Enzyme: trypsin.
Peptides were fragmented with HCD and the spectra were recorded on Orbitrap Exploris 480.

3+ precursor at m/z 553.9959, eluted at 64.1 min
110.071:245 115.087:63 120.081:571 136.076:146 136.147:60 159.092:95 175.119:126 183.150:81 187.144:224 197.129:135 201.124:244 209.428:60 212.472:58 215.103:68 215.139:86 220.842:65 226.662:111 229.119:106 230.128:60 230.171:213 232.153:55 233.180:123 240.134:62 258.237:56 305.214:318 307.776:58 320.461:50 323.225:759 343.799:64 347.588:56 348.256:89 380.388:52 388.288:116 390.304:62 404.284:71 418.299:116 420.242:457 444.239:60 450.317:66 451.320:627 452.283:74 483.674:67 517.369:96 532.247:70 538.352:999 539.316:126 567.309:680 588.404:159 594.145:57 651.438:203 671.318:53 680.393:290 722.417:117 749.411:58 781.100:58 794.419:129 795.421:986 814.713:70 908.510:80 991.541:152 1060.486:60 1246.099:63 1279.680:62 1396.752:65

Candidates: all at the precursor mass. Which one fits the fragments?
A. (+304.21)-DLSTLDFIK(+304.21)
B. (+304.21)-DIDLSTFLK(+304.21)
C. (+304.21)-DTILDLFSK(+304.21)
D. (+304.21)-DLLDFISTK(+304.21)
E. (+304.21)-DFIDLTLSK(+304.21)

Pick E, (+304.21)-DFIDLTLSK(+304.21).

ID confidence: 0.99
Assigned peaks: 120.081 is immonium F, 187.144 is LT-CO internal, 197.129 is LT-H2O internal, 201.124 is LS internal, 215.139 is LT internal, 229.119 is ID internal, 305.214 is whole tag, 420.242 is b1, 451.320 is y1, 538.352 is y2, 539.316 is a2, 567.309 is b2, 651.438 is y3, 680.393 is b3, 795.421 is b4, 908.510 is b5, 991.541 is b6-H2O